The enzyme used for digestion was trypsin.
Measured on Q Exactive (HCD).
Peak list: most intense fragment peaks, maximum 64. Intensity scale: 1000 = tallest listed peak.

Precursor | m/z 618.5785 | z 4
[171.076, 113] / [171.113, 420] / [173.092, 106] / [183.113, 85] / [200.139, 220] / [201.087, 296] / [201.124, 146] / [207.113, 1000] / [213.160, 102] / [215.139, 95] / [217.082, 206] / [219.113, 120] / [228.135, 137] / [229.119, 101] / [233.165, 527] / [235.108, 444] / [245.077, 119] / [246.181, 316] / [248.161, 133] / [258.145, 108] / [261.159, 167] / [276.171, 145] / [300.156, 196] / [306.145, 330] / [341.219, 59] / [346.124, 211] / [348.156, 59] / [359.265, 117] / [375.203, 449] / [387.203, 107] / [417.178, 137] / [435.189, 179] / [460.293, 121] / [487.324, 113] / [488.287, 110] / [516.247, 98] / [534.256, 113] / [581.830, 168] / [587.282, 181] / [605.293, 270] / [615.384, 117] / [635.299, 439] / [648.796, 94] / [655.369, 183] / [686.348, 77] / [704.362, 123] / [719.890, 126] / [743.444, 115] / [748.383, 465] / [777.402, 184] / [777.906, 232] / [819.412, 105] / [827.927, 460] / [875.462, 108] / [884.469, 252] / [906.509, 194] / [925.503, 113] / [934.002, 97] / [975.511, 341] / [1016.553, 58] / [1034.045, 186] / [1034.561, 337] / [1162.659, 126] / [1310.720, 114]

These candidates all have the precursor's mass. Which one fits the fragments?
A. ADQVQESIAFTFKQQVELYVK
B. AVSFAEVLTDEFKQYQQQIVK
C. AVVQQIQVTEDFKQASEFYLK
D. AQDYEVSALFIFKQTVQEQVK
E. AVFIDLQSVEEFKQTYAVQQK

Answer: B
Series b and y, matched ions: 1 for A, 20 for B, 1 for C, 1 for D and 1 for E.

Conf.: almost certain
Interpreted peaks:
* 171.113 = b2
* 246.181 = y2
* 258.145 = b3
* 300.156 = internal AEV
* 306.145 = internal SFA
* 341.219 = internal QIV
* 346.124 = internal TDE
* 348.156 = internal FAE
* 359.265 = y3
* 387.203 = b4-H2O
* 435.189 = internal SFAE
* 487.324 = y4
* 581.830 = y9++
* 587.282 = b6-H2O
* 605.293 = b6
* 615.384 = y5
* 655.369 = y10++
* 686.348 = b7-H2O
* 704.362 = b7
* 719.890 = y11++
* 743.444 = y6
* 777.402 = y12++
* 777.906 = y12++ iso1
* 819.412 = y13-NH3++
* 827.927 = y13++
* 875.462 = y14-H2O++
* 884.469 = y14++
* 906.509 = y7
* 934.002 = y15++
* 1034.045 = y17++
* 1034.561 = y8
* 1162.659 = y9